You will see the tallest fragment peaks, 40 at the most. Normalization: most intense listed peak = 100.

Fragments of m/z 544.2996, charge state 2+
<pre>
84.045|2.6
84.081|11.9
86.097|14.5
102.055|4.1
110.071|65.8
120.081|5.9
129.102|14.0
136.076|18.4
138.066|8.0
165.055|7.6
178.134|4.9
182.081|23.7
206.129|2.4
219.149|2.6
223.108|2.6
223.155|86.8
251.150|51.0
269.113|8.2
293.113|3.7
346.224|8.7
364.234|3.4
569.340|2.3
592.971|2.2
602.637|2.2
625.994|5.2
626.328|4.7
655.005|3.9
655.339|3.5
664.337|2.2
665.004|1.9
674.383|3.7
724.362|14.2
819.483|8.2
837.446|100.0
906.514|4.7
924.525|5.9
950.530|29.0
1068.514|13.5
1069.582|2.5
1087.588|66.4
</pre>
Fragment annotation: {"182.081": "y1 +Y", "269.113": "y2 +S", "724.362": "y6", "837.446": "y7 +I", "950.530": "y8 +I", "251.150": "b2 +HI", "364.234": "b3 +I", "819.483": "b7", "906.514": "b8 +S", "346.224": "b3-H2O", "223.155": "a2", "1087.588": "precursor", "84.045": "immonium E-H2O", "86.097": "immonium L/I", "102.055": "immonium E", "110.071": "immonium H", "136.076": "immonium Y"}
Suggested sequence: HIIGRIESY, probability 99%
Chemical formula: C49H78N14O14; Precursor mass error: +2.3 ppm; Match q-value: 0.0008; Species: Homo sapiens

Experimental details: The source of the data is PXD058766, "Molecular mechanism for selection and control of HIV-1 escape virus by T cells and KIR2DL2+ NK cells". The study's record names Homo sapiens and Human immunodeficiency virus 1. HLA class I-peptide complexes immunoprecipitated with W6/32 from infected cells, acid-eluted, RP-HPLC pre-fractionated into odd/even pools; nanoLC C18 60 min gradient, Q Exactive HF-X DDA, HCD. Sample conditions: strain: CD4.221-C*12:02; material: B lymphoblastoid cells; treatment: HIV-1 NL4-3 PolV472A infection; genotype: virus Pol V472A mutant; time: 3 days post infection; extract: HLA class I peptides (W6/32 immunoprecipitation); fraction: odd fraction pool. No protease was used to prepare these peptides.